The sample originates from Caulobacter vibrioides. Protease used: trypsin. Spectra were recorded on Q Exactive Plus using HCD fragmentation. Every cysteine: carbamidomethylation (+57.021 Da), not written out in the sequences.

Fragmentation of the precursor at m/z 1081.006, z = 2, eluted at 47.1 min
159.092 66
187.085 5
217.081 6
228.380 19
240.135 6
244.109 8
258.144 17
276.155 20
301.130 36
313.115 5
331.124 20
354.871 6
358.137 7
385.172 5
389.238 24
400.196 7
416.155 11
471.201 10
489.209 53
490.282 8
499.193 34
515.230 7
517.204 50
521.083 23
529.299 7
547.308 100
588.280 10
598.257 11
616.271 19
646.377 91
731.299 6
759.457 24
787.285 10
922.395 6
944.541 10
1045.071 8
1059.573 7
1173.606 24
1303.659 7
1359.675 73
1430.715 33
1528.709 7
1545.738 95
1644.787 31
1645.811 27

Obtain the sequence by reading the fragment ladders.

The 2+ precursor ion, m/z 1081.006, has neutral mass 2159.997 Da.

y ladder (C-terminus first), start = water + proton (19.018):
y2 276.155: +257.137 = perhaps E + K, or R + T (order unknown)
y3 389.238: +113.083 = L/I
y4 490.282: +101.044 = T
y5 547.308: +57.026 = G
y6 646.377: +99.069 = V
y7 759.457: +113.080 = L/I
y9 944.541: +185.084 = perhaps A + N, or G + Q (order unknown)
y10 1059.573: +115.032 = D
y11 1173.606: +114.033 = N
y? 1359.675: +186.069 = perhaps W, or A + D, or E + G (order unknown)
y? 1430.715: +71.040 = A
y? 1545.738: +115.023 = D
y? 1644.787: +99.049 = V
Remaining mass between the last y ion and MH+: 516.22 = an unassigned stretch

Reading from the N-terminal end, the b series starts at a proton (1.007):
b2 217.081: +216.074 = perhaps D + T, or E + S (order unknown)
b? 331.124: +114.043 = a mass that would fit N, or G + G
b? 517.204: +186.080 = W
b? 616.271: +99.067 = V
b? 731.299: +115.028 = D

So far the sequence reads {216.074}{114.043}WVDA{186.069}ND{185.084}LVGTL{257.137}, with masses in place of the unread parts. L = Leu or Ile.

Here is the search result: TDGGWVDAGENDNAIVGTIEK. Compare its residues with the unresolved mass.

216.074: TD, 216.075 by calculation
114.043: GG, 114.043 by calculation
186.069: GE, 186.064 by calculation
185.084: NA, 185.080 by calculation
257.137: EK, 257.138 by calculation
Peptide mass: 2159.997 Da (calculated).

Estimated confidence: 99%
What each peak is:
  276.155 y2
  389.238 y3
  490.282 y4
  547.308 y5
  646.377 y6
  759.457 y7
  944.541 y9
  1059.573 y10
  1173.606 y11
  1359.675 y13
  1430.715 y14
  1545.738 y15
  1644.787 y16
  217.081 b2
  331.124 b4
  517.204 b5
  616.271 b6
  731.299 b7
  258.144 y2-H2O
  529.299 y5-H2O
  1528.709 y15-NH3
  313.115 b4-H2O
  499.193 b5-H2O
  598.257 b6-H2O
  489.209 a5
  588.280 a6
  244.109 int. GW
  301.130 int. GGW
  400.196 int. GGWV
  416.155 int. DGGW
  159.092 imm(W)